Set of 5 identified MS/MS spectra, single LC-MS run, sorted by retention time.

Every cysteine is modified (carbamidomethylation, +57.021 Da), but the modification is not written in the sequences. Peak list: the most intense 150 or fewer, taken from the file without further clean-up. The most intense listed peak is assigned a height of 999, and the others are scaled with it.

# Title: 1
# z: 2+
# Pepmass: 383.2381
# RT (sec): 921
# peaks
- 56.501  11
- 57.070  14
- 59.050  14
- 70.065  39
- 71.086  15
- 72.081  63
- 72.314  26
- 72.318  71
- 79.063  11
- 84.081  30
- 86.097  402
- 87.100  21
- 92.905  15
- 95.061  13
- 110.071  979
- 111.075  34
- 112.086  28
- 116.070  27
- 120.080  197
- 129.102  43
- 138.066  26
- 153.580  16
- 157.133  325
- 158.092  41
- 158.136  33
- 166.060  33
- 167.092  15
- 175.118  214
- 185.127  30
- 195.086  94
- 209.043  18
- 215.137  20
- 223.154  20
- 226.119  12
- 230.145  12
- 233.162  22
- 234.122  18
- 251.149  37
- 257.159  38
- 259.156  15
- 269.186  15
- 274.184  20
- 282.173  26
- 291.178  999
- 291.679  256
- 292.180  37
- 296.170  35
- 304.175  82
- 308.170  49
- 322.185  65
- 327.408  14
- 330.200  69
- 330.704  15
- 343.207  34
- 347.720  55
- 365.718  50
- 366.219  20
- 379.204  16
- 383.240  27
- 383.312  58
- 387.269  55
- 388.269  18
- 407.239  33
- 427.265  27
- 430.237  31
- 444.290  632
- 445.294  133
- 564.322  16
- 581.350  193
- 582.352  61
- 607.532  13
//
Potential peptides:
- ALHGLVR 99%
Modifications: none; Calculated mass: 764.4657 Da; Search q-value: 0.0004
Assignments: {"291.178": "y5^2", "110.071": "H immonium", "444.290": "y4", "86.097": "L/I immonium", "157.133": "a2", "291.679": "y5^2+i", "175.118": "y1", "581.350": "y5", "445.294": "y4+i", "195.086": "int(HG)", "304.175": "b3-H2O", "322.185": "b3", "72.081": "V immonium", "582.352": "y5+i", "387.269": "y3", "347.720": "y6^2", "308.170": "int(LHG)", "158.092": "y1-NH3", "257.159": "y2-NH3", "251.149": "int(LH)", "292.180": "y5^2+2i", "111.075": "H immonium+i", "158.136": "a2+i", "407.239": "int(HGLV)", "185.127": "b2", "112.086": "R-NH3 immonium", "383.240": "p^2", "427.265": "y4-NH3", "87.100": "L/I immonium+i", "274.184": "y2", "223.154": "int(LH-CO)", "388.269": "y3+i", "379.204": "b4", "564.322": "y5-NH3", "167.092": "int(HG-CO)"}

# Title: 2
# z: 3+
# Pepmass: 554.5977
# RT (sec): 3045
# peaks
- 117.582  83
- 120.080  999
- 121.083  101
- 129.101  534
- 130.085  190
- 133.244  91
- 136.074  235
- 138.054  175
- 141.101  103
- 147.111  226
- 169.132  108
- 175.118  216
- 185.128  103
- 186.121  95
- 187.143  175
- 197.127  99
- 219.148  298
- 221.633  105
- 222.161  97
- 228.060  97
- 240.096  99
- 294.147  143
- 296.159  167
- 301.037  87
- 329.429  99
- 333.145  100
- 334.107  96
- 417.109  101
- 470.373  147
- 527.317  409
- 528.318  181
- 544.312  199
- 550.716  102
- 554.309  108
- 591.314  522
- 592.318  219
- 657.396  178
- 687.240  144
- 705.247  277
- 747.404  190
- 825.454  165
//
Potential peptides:
- AM(ox)EGDQGPLGVPSIM(ox)K 90%
Modifications: oxidation on M2 and oxidation on M15; Calculated mass: 1660.7800 Da; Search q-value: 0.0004
Assignments: {"129.101": "y1-H2O", "591.314": "y5", "527.317": "y5-CH4SO", "705.247": "b7", "147.111": "y1", "592.318": "y5+i", "130.085": "y1-NH3", "747.404": "y7", "528.318": "y5-CH4SO+i", "296.159": "y5^2", "687.240": "b7-H2O", "294.147": "y2", "334.107": "int(M(ox)EG)"}

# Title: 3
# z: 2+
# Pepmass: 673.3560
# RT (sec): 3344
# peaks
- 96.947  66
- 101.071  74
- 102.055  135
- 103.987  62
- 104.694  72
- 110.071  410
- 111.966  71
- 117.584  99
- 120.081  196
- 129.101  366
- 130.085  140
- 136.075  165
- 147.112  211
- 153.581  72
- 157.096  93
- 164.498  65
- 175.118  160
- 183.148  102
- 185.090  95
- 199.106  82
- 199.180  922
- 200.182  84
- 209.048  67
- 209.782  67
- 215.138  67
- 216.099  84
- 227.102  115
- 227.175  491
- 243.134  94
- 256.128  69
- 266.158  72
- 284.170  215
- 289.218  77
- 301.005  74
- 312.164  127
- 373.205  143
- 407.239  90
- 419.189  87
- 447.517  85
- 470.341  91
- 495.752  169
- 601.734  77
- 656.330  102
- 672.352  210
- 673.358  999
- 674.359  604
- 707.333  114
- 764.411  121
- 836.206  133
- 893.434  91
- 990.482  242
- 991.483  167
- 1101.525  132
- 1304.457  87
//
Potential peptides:
- IIEPEGYFLHK 99%
Modifications: none; Calculated mass: 1344.7078 Da; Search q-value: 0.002
Assignments: {"673.358": "p^2", "199.180": "a2", "227.175": "b2", "110.071": "H immonium", "129.101": "y1-H2O", "284.170": "y2", "147.112": "y1", "120.081": "F immonium", "495.752": "y8^2", "136.075": "Y immonium", "130.085": "y1-NH3", "102.055": "E immonium", "1101.525": "y9-H2O", "764.411": "y6", "227.102": "int(EP)", "707.333": "int(PEGYFL)", "243.134": "int(IE)", "200.182": "a2+i", "199.106": "int(EP-CO)", "266.158": "y2-H2O", "215.138": "int(IE-CO)"}

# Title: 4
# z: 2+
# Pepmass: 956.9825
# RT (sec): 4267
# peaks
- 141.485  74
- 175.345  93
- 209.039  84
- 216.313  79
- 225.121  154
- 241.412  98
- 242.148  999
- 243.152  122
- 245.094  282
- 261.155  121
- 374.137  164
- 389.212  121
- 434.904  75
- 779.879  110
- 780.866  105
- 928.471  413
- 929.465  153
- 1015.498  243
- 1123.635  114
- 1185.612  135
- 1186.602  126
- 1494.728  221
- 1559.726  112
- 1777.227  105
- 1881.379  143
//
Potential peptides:
- LQIPM(ox)EGLSPEEALQNK 90%
Modifications: oxidation on M5; Calculated mass: 1911.9612 Da; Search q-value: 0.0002
Assignments: {"242.148": "b2", "928.471": "y8", "245.094": "int(PM(ox))", "1015.498": "y9", "1494.728": "y14-CH4SO", "374.137": "int(PM(ox)E)", "225.121": "b2-NH3", "1185.612": "y11", "243.152": "b2+i", "261.155": "y2", "389.212": "y3", "779.879": "y14^2"}

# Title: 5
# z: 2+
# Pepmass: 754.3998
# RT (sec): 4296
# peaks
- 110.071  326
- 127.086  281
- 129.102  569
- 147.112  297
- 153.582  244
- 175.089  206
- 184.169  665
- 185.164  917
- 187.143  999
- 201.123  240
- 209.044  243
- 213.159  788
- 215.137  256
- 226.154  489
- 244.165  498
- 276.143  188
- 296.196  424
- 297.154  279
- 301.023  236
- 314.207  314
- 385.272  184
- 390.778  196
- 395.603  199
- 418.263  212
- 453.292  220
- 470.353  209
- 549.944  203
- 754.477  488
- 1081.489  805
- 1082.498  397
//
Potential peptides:
- LVTIGGDDTAFSALK 90%
Modifications: none; Calculated mass: 1506.7930 Da; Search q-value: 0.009
Assignments: {"185.164": "a2", "213.159": "b2", "129.102": "y1-H2O", "296.196": "b3-H2O", "314.207": "b3", "147.112": "y1", "418.263": "y4"}

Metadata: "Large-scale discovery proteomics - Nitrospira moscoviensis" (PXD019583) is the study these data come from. Taxon: Nitrospira moscoviensis. Conditions of this sample: run type: fraction series; strain: M-1; genome: NZ_CP011801.1; material: cells; medium: NOB mineral salts medium with nitrite; setting: membrane bioreactor, steady state; extract: soluble protein fraction, high pH reversed-phase fractionated; fraction: high pH fraction 5. The proteins underwent trypsin digestion. Instrument = Q Exactive.